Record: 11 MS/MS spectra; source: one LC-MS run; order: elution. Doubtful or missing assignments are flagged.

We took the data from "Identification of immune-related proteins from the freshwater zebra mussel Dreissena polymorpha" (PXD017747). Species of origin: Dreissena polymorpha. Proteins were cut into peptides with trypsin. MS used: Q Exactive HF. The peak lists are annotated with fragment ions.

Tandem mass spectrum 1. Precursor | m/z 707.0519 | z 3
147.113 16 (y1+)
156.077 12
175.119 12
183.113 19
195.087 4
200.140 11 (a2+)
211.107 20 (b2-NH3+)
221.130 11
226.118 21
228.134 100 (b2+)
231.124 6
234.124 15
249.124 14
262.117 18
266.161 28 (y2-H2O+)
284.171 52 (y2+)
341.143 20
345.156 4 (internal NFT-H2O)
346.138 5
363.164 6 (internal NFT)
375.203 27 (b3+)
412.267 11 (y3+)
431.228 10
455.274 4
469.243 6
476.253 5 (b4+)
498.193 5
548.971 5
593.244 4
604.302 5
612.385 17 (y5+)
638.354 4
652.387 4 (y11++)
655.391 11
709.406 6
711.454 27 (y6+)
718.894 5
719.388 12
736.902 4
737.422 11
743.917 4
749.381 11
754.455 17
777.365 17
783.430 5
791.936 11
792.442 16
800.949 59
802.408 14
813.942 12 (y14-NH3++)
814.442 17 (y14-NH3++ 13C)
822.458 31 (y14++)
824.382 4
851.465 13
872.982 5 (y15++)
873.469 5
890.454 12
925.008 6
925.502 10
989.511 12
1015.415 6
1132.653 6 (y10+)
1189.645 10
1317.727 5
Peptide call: INFTPQDK(carb)GNHIVSIKHK (probable, 85%)
Molecular formula: C94H151N29O27; Protein: Filamin-A (DPMN_032751, A0A9D4RKE0); Measured neutral mass: 2118.134 Da

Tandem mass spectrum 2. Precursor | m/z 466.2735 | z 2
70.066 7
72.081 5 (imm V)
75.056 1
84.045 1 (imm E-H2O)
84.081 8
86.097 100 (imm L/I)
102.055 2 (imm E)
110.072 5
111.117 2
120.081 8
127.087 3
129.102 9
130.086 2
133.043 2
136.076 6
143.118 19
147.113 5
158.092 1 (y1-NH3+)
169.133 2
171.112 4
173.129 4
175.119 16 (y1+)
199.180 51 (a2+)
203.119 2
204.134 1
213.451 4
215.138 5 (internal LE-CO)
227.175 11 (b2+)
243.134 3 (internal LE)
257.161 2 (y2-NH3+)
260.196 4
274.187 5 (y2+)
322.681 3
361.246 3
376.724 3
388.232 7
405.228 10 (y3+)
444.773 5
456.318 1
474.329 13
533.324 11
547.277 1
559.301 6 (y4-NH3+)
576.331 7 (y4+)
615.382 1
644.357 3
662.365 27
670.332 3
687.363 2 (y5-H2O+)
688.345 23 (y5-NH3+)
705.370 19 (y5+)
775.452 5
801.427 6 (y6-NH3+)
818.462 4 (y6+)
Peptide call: LLEK(carb)MVR (probable, 90%)
Molecular formula: C40H74N12O11S; Measured neutral mass: 930.532 Da

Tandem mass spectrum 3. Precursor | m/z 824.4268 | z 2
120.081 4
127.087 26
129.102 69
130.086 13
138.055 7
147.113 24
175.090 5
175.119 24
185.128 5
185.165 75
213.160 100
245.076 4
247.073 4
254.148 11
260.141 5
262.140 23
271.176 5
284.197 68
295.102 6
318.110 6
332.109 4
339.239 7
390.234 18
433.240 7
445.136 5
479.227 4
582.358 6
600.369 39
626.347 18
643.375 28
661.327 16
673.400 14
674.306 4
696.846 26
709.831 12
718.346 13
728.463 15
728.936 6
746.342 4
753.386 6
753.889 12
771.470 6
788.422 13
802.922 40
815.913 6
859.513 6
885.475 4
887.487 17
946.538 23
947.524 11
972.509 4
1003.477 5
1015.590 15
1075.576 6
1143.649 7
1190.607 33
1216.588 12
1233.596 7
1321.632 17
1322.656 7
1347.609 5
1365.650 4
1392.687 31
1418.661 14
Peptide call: none found
Measured neutral mass: 1646.839 Da

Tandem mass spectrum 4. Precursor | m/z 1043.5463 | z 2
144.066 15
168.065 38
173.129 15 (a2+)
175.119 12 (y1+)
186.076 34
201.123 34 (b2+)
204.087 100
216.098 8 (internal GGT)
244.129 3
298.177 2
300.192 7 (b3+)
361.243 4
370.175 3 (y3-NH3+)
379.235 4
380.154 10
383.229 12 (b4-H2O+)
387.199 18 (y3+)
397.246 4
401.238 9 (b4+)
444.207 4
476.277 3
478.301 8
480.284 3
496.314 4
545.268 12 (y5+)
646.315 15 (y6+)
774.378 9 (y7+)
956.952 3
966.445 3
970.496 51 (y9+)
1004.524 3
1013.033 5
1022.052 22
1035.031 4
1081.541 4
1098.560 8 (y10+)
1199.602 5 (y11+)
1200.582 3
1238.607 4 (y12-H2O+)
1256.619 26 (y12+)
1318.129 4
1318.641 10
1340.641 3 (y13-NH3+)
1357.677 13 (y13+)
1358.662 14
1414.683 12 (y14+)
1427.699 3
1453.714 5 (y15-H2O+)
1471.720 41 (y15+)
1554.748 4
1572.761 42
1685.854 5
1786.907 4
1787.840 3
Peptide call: TVVTVIGGTGTQPVQTGTPDR as its M+2 isotope (probable, 90%)
Molecular formula: C88H150N26O32; Protein: Chitin-binding type-2 domain-containing protein (DPMN_064731, A0A9D4CE42); Measured neutral mass: 2085.078 Da (M+2 peak)

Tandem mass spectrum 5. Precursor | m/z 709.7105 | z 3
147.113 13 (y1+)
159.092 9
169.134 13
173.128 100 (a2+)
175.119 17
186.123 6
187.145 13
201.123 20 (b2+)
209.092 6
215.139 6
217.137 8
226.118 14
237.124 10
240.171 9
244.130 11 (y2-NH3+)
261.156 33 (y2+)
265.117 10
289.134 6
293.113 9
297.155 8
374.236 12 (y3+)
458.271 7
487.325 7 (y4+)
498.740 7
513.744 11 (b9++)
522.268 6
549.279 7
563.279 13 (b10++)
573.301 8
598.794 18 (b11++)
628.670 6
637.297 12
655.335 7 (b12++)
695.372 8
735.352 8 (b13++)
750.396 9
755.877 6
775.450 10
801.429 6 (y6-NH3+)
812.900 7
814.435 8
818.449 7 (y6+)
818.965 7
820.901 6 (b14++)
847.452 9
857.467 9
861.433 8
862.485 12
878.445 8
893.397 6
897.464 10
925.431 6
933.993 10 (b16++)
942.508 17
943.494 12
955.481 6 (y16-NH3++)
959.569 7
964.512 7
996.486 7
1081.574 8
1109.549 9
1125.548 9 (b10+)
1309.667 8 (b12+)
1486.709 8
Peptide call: SIC(cam)SHLRDGVALC(cam)K(carb)LINK (probable, 90%)
Molecular formula: C89H155N29O27S2; Protein: Calponin-homology (CH) domain-containing protein (DPMN_010357, A0A9D4S1G5); Measured neutral mass: 2126.110 Da

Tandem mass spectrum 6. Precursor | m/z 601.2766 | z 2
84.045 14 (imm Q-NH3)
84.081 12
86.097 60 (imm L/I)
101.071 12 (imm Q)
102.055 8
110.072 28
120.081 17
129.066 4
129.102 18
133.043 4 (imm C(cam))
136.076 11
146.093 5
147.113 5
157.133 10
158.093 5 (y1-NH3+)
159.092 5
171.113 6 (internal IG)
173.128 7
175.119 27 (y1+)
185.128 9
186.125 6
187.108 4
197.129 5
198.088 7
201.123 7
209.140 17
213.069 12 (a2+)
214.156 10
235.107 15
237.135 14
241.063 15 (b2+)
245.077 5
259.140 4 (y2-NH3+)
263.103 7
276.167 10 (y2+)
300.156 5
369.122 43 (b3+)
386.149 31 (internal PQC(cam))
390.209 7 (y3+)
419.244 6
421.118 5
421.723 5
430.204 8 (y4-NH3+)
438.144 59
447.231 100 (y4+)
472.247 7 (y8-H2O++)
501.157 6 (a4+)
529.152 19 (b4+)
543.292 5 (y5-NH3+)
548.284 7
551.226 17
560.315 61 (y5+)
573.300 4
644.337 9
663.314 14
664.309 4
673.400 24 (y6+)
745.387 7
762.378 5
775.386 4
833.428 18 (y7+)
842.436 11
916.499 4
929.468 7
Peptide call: C(pyrocam)PQC(cam)LIGNTR (favoured, 75%)
Measured neutral mass: 1200.539 Da

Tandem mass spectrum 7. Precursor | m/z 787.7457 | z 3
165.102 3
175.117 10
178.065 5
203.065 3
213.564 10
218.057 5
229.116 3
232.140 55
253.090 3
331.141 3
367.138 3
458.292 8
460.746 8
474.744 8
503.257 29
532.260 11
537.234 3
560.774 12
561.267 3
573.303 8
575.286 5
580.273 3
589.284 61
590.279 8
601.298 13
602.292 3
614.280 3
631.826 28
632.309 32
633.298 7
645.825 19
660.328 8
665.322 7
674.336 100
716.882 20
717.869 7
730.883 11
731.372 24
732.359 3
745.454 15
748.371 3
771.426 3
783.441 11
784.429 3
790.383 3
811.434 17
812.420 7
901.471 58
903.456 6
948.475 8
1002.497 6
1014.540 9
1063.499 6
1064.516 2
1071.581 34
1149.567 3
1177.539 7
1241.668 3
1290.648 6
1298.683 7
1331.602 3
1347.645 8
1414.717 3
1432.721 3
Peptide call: unassigned
Measured neutral mass: 2360.215 Da

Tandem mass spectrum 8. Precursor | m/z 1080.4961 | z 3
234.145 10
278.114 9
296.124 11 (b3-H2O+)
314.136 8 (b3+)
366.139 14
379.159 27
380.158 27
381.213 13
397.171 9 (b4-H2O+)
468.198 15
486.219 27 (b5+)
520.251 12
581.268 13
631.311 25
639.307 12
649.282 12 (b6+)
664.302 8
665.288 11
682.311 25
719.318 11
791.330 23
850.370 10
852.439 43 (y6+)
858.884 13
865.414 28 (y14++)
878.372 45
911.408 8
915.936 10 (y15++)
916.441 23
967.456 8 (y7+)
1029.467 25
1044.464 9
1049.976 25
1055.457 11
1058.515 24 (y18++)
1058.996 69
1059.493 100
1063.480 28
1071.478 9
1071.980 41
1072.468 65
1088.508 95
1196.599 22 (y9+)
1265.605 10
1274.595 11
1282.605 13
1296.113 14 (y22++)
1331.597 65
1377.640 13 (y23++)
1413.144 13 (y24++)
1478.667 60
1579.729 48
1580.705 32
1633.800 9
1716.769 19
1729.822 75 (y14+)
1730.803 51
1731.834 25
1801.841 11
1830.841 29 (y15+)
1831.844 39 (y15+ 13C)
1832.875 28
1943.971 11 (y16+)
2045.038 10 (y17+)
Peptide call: DPTTAYSN(deam)C(cam)IATITPYTGDKTDHTIYYR (favoured, 75%)
Measured neutral mass: 3238.466 Da

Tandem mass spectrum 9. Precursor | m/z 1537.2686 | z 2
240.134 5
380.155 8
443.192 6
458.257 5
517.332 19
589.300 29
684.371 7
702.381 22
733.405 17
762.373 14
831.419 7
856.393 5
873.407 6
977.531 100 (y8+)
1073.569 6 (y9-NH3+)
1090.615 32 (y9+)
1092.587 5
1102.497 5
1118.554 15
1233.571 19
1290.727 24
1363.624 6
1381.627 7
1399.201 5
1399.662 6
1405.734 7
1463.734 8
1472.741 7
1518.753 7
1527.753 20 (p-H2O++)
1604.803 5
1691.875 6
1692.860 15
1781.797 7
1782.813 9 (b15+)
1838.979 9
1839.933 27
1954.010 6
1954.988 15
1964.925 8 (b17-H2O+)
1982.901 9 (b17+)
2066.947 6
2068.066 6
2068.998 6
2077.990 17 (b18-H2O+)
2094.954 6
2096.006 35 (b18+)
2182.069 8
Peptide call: TC(cam)FAVFVISNKQEEEEAISLYTQLPR as its M+1 isotope (outside chance, 35%)
Measured neutral mass: 3072.523 Da (M+1 peak)

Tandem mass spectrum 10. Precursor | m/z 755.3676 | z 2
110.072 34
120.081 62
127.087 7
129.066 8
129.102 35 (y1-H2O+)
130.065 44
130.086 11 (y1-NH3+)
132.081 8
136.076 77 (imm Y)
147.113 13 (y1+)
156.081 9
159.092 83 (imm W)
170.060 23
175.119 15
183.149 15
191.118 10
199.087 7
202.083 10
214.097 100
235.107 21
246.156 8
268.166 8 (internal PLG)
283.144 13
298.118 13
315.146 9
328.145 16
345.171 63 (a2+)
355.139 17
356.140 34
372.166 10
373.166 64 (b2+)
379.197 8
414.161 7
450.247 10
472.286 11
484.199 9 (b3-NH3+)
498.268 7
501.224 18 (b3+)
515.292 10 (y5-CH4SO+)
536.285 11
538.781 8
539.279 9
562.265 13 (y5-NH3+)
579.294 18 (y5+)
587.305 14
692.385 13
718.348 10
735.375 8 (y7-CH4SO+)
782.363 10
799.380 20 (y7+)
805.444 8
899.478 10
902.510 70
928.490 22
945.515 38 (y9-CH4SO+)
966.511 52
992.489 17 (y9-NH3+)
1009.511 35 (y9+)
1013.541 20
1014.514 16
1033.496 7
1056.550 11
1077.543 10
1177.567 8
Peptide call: WWQPLGYGGM(ox)K(carb)K (uncertain, 40%)
Measured neutral mass: 1508.721 Da

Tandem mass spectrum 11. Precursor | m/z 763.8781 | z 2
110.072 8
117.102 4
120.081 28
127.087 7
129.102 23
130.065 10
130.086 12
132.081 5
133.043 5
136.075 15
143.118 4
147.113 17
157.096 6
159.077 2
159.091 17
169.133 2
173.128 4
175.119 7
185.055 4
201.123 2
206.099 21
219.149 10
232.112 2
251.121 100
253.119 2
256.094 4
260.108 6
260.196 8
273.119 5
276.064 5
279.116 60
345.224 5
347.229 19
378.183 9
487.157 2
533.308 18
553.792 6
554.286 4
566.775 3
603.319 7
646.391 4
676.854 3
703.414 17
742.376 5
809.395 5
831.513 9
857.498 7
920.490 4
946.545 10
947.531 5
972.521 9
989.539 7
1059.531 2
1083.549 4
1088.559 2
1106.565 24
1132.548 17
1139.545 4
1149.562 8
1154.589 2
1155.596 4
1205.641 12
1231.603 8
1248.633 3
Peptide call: no confident match
Measured neutral mass: 1525.742 Da